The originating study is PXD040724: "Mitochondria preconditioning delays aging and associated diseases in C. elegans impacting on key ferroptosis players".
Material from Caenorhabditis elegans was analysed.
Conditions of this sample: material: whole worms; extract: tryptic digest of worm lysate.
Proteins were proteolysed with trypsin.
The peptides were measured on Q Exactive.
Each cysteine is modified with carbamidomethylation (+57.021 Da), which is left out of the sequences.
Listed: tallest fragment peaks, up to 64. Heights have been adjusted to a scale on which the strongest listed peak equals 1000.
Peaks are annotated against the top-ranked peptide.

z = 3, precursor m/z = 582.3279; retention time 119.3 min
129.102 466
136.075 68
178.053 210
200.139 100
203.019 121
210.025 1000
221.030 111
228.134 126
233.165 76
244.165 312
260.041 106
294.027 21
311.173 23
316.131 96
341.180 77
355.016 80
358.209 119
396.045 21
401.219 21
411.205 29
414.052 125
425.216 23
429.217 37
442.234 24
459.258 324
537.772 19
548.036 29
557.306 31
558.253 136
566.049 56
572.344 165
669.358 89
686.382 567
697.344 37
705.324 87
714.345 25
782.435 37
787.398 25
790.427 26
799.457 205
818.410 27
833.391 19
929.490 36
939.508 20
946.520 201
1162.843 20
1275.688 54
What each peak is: 686.382 (y6), 129.102 (y1-H2O), 459.258 (y4), 244.165 (y2), 799.457 (y7), 946.520 (b8), 572.344 (y5), 358.209 (y3), 316.131 (internal-PMS), 669.358 (y6-NH3), 705.324 (internal-PMSLEF), 341.180 (y3-NH3), 1275.688 (y11), 782.435 (y7-NH3), 429.217 (internal-PMSL), 929.490 (b8-NH3), 557.306 (b5), 442.234 (y4-NH3)
Call: LKPMSLEFLNITNPK
Posterior probability: 0.99
Chemical formula: C80H133N19O22S
Share of listed intensity explained: 52%
Backbone bonds with an ion: 8 of 14
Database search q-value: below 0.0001
From protein: Ubiquitin fusion degradation protein 1 homolog (ufd-1, Q19584)
Position in protein: 129-143